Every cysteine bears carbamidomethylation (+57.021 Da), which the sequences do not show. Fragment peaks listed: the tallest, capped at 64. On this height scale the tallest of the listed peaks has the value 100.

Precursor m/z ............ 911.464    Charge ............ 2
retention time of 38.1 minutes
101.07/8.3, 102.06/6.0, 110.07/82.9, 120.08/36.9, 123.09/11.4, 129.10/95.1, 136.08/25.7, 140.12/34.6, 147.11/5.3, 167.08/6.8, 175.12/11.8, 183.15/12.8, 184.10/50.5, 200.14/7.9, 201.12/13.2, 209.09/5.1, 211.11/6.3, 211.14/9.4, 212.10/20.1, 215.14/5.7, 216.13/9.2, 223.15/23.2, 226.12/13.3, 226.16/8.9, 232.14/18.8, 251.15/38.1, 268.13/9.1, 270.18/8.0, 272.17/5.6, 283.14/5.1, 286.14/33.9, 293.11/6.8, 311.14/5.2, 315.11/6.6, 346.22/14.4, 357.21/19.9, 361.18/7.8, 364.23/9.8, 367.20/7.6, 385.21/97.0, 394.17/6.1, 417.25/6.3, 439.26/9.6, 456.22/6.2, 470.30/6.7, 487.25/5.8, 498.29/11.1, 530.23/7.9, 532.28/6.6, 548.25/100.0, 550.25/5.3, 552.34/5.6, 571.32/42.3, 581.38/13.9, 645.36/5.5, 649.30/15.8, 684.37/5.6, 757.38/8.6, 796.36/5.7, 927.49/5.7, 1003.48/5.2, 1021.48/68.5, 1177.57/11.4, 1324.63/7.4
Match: K(+100.02)GVLFGVPGAFTPGCSK [0.99]
Calculated monoisotopic mass: 1820.9131 Da; Intensity explained: 52%; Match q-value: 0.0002; Taxon: Mus musculus; Residues the ladder does not order: K1-G2, G6-V7, P8-A10, P13-G14, C15-S16
Fragment ions: 147.11 = y1, 394.17 = y3, 548.25 = y5, 649.30 = y6, 796.36 = y7, 1021.48 = y10, 1177.57 = y12, 1324.63 = y13, 286.14 = b2, 385.21 = b3, 498.29 = b4, 645.36 = b5, 129.10 = y1-H2O, 216.13 = y2-H2O, 530.23 = y5-H2O, 268.13 = b2-H2O, 367.20 = b3-H2O, 684.37 = b6-H2O, 201.12 = a1, 357.21 = a3, 470.30 = a4, 226.12 = internal-PGA, 270.18 = internal-GVL, 315.11 = internal-PGC, 417.25 = internal-GVLF, 120.08 = imm(F)

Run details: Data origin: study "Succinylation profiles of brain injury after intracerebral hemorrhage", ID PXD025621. In terms of species, the sample is from Mus musculus. Experimental condition: strain: C57BL/6; material: brain tissue; treatment: sham (saline injection); time: 3 days after surgery; extract: succinyllysine-enriched peptides. Protein cleavage by trypsin. Measured on Q Exactive HF (HCD).